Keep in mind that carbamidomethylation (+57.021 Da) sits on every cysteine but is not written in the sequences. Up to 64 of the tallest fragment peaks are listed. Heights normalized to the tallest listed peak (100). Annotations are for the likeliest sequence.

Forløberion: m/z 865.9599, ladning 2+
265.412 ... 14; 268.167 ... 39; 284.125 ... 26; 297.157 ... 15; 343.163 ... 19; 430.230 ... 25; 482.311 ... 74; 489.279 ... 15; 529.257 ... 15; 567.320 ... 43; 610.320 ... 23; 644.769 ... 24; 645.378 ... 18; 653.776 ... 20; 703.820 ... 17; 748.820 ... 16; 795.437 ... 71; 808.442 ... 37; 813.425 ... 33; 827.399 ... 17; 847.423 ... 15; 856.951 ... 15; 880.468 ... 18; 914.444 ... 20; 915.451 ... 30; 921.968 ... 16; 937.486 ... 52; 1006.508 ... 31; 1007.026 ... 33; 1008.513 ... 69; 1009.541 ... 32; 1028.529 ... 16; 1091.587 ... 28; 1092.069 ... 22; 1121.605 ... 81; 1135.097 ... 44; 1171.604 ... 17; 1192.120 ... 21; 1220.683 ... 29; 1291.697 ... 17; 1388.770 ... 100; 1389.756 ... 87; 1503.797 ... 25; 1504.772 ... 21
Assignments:
| m/z | ion |
|---|---|
| 482.311 | y4 |
| 645.378 | y5 |
| 808.442 | y6 |
| 937.486 | y7 |
| 1008.513 | y8 |
| 1121.605 | y9 |
| 1220.683 | y10 |
| 1291.697 | y11 |
| 1388.770 | y12 |
| 1503.797 | y13 |
| 343.163 | b3 |
| 610.320 | b6 |
| 856.951 | precursor-H2O 2+ |
| 268.167 | int. PAV |
| 284.125 | int. DPA |
First choice: NLDPAVLAEYYPPLR (99%)
Formula: C81H123N19O23; Calculated mass: 1729.9039 Da; Mass error: +0.8 ppm; Intensity explained: 45%; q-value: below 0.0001; Protein's organism: Myxococcus xanthus; Observed mass: 1729.905 Da

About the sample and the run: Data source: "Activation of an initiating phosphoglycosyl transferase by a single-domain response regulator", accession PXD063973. The biological source of the sample is Myxococcus xanthus DK 1622. Experimental condition: strain: DK1622 background; material: cells. Proteolysis was carried out with trypsin. Spectra from Orbitrap Exploris 480, fragmentation method HCD.